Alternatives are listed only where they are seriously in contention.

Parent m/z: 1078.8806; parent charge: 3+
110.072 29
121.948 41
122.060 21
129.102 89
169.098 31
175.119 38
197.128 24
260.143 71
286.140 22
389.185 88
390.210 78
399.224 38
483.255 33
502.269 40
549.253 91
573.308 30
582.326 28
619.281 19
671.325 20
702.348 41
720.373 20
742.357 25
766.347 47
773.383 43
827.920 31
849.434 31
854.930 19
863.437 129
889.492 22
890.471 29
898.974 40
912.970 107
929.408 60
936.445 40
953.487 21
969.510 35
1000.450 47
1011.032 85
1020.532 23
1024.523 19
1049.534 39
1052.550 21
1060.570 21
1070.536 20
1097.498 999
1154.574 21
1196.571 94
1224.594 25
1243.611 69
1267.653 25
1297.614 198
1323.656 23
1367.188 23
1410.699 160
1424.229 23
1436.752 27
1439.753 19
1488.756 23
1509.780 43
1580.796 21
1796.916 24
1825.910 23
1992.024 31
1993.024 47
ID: MKEIAEAYLGHPVTNAVITVPAYFNDSQR - 0.99
Mods: none
Molecular formula: C145H224N38O44S
Calculated monoisotopic mass: 3233.6179 Da
Matched intensity: 83%
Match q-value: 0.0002
Measured neutral mass: 3233.620 Da
Order not shown by the fragments: M1-K2, G10-H11, P12-V13, T14-N15, N25-D26, S27-Q28
Interpreted peaks:
110.07,immonium H
122.06,b2-NH3^2
169.10,internal PA
175.12,y1
197.13,internal PV
260.14,b2
389.19,b3
390.21,y3
483.26,internal PVTNA
502.27,b4
549.25,y9^2
573.31,b5
582.33,internal PVTNAV
619.28,y5
702.35,b6
720.37,b13^2
766.35,y6
773.38,b7
827.92,b15^2
854.93,b16-NH3^2
863.44,b16^2
912.97,b17^2
929.41,y7
936.45,b8
969.51,b18^2
1000.45,y8
1011.03,b19-H2O^2
1049.53,b9
1060.57,b20-H2O^2
1097.50,y9
1196.57,y10
1243.61,b11
1297.61,y11
1323.66,b12-NH3
1367.19,y25^2
1410.70,y12
1439.75,b13
1509.78,y13
1580.80,y14
1992.02,y18
1993.02,y18 iso1

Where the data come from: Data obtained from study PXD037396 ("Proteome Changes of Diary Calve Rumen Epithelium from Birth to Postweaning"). The biological source of the sample is Bos taurus. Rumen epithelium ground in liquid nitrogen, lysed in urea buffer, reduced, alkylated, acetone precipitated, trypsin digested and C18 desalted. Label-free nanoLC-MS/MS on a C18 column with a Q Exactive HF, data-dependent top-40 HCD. Conditions of this sample: strain: Holstein; material: rumen epithelium. Digest: trypsin. How were the spectra acquired? On Q Exactive HF, using HCD.